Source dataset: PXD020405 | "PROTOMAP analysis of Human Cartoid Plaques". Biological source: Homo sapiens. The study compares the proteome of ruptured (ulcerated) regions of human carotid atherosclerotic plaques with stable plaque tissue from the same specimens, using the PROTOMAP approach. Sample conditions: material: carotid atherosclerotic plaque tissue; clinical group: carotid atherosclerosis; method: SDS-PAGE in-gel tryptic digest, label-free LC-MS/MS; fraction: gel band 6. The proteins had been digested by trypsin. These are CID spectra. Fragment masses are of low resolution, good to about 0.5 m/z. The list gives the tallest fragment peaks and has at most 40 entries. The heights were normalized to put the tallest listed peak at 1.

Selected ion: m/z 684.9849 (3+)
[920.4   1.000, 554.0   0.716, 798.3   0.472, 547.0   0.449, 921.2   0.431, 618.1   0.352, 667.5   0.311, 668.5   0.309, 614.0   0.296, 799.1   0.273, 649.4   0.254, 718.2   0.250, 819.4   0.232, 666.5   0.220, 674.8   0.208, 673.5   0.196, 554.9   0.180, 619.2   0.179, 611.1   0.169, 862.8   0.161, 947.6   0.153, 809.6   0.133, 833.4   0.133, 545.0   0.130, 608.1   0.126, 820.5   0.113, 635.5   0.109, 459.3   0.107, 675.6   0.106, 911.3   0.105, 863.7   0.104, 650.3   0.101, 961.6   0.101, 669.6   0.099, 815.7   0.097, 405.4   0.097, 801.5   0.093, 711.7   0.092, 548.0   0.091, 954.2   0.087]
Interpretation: DVDEC[Carbamidomethyl]SLKPSIC[Propionamide]GTAVC[Carbamidomethyl]K
How sure: fair
Alternatives: none
Peaks accounted for: 920.4 [y16++], 554.0 [y10++], 798.3 [y14++], 618.1 [y11++], 614.0 [b11-H2O++ or y16+++], 718.2 [y13++], 819.4 [b7+], 674.8 [y12++], 862.8 [y15++], 947.6 [b8+], 809.6 [y7+], 820.5 [b7+ isotope], 635.5 [y6+], 459.3 [b4+], 815.7 [b15-H2O++], 405.4 [y7++], 801.5 [b7-H2O+], 954.2 [b17++]